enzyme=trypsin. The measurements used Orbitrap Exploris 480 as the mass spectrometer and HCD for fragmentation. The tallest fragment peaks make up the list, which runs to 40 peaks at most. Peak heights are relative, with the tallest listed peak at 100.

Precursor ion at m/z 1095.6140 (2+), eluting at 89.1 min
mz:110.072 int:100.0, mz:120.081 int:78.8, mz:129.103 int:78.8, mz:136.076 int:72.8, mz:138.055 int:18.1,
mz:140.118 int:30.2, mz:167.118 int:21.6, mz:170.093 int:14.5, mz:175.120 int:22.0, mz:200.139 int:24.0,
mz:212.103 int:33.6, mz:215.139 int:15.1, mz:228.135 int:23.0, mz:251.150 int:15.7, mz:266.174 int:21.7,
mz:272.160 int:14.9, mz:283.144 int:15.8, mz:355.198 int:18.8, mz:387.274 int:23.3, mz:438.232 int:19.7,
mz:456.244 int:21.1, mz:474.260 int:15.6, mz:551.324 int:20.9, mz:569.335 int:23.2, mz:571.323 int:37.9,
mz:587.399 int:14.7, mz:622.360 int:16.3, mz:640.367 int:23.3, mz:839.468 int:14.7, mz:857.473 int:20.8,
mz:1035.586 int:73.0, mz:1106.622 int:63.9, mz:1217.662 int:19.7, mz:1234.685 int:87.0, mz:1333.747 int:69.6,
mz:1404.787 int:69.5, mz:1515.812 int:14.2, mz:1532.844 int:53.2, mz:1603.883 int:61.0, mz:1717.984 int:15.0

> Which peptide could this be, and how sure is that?
TGLTTLAQAVQAGYEVTVLVR
Match confidence: very high, 99%

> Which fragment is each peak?
136.076 [immonium Y]; 175.120 [y1]; 200.139 [VQ-CO internal]; 215.139 [LT internal]; 228.135 [VQ internal]; 272.160 [b3]; 355.198 [b4-H2O]; 387.274 [y3]; 456.244 [b5-H2O]; 474.260 [b5]; 569.335 [b6-H2O]; 640.367 [b7-H2O]; 839.468 [b9-H2O]; 857.473 [b9]; 1035.586 [y9]; 1106.622 [y10]; 1217.662 [y11-NH3]; 1234.685 [y11]; 1333.747 [y12]; 1404.787 [y13]; 1515.812 [y14-NH3]; 1532.844 [y14]; 1603.883 [y15]

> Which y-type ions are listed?
y1, y3, y9, y10, y11, y12, y13, y14 and y15.

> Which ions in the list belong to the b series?
b3, b5 and b9.

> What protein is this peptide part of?
Flavin reductase (NADPH) (Blvrb, Q923D2), residues 15 to 35.

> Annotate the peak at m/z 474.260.
The peak at m/z 474.260 is the ion b5, which here means the first 5 residues (TGLTT), charge 1+.